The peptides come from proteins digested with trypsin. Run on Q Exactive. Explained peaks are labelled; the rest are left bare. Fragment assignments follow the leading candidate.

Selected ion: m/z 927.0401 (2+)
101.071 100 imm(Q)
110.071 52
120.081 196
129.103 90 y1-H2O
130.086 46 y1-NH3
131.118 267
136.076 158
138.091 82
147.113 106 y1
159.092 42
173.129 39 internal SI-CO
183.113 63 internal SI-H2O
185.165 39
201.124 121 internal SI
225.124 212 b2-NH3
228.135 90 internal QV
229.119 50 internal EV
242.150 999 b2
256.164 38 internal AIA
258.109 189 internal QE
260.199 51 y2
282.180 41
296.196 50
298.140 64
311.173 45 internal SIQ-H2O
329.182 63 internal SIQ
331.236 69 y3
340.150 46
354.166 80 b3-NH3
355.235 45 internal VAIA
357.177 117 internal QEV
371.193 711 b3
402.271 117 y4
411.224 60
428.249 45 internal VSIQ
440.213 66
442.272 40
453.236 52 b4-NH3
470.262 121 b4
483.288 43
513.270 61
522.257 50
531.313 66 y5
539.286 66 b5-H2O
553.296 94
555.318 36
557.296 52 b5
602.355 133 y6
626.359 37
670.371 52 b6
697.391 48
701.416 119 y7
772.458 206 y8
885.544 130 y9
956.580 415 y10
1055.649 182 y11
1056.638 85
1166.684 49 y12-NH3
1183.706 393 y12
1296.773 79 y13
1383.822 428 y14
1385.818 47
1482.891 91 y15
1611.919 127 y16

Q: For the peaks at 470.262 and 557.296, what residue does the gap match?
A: They sit 87.034 apart, and that matches serine (S) (residue mass 87.032).

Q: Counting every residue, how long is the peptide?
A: The peptide is 18 residues long.

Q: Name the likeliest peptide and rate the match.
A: LQEVSIQVAIAVAEAAIK (prob. 99%)

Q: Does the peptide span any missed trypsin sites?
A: No missed sites.

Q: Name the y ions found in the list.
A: y1, y2, y3, y4, y5, y6, y7, y8, y9, y10, y11, y12, y13, y14, y15 and y16.

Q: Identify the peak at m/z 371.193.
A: Peak at m/z 371.193, assigned b3: the first 3 residues (LQE), charge 1+.